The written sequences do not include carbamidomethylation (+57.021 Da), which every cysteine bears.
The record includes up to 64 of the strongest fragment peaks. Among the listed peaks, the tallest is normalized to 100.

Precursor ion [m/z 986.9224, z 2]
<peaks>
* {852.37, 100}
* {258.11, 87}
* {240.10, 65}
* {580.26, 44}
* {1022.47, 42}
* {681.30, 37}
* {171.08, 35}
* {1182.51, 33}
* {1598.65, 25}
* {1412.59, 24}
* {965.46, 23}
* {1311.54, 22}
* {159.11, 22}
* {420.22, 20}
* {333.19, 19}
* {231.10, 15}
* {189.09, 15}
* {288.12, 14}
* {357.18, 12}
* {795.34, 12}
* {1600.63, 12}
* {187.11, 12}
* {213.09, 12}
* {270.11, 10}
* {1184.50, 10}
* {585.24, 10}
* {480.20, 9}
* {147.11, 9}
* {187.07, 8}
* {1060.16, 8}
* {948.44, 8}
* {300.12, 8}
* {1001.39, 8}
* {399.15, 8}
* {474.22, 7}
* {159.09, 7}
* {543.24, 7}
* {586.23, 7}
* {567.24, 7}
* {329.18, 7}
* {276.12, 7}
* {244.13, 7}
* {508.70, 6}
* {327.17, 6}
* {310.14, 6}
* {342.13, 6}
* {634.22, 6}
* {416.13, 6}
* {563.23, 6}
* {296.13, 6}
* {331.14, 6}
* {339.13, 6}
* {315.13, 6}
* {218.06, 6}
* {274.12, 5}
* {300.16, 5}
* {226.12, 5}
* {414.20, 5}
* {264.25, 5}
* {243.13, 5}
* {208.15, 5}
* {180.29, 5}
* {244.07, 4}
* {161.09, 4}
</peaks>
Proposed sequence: STSVGETECGIGNTCSWK, high
Mass error: +0.0 ppm
Share of listed intensity explained: 75%
Backbone bonds with an ion: 15 of 17
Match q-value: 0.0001
Source protein: Protein transport protein SEC23 (MMYC01_205844, A0A175W4P8)
Protein positions: 434-451
Taxon: Madurella mycetomatis
Identified fragments:
147.11: y1
159.09: imm. W
159.11: int(SV-CO)
161.09: a2
171.08: b2-H2O
187.07: int(GE)
187.11: int(SV)
189.09: b2
213.09: int(ET-H2O)
218.06: int(CG)
226.12: int(SVG-H2O)
231.10: int(ET)
244.13: int(SVG)
258.11: b3-H2O
270.11: int(GET-H2O)
274.12: int(SW)
276.12: b3
288.12: int(GET)
331.14: int(CGI)
333.19: y2
357.18: b4-H2O
414.20: b5-H2O
420.22: y3
543.24: b6-H2O
563.23: y4-NH3
580.26: y4
681.30: y5
795.34: y6
852.37: y7
948.44: y8-NH3
965.46: y8
1022.47: y9
1182.51: y10
1311.54: y11
1412.59: y12
1598.65: y14

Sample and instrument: The sample originates from Madurella mycetomatis. Cleaved with trypsin. Acquisition: HCD on Q Exactive.